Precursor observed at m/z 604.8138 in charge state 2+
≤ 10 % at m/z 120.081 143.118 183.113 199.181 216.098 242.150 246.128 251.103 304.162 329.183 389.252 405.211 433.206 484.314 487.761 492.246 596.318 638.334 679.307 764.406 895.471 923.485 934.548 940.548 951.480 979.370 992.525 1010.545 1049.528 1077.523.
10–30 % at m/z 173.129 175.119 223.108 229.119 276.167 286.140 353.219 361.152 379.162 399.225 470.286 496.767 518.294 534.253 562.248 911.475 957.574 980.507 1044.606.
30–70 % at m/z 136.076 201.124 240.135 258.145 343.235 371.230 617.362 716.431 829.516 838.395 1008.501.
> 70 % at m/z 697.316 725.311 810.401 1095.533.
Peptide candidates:
- ISGLYEEIER: almost certain
Mods: none
Elemental formula: C53H85N13O19
Calculated monoisotopic mass: 1207.6085 Da
Precursor error: +3.8 ppm
Precursor neutral mass: 1207.613 Da
Order not fixed by the main ion series: Y5-I8
Peaks accounted for: 136.076 imm(Y); 173.129 a2; 175.119 y1; 183.113 b2-H2O; 201.124 b2; 240.135 b3-H2O; 258.145 b3; 304.162 y2; 343.235 a4; 353.219 b4-H2O; 371.230 b4; 838.395 y6; 951.480 y7; 1008.501 y8; 1077.523 y9-H2O; 1095.533 y9
Probable second peptide in the scan: YSQLVVETIR (2+), giving 251.103 b2; 379.162 b3; 389.252 y3; 492.246 b4; 518.294 y4; 617.362 y5; 716.431 y6; 829.516 y7; 957.574 y8; 1044.606 y9

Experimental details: The sample originates from Cricetulus griseus. The sample: strain: CHO-K1GS (non-antibody producing); material: cell pellet; medium: CD FortiCHO with 4 mM L-glutamine; treatment: cycloheximide before harvest; dose: 100 µg/ml for 5 min; time: 96 h (exponential phase). Digestion enzyme: trypsin. Fragmentation by HCD; spectra measured on Orbitrap Eclipse.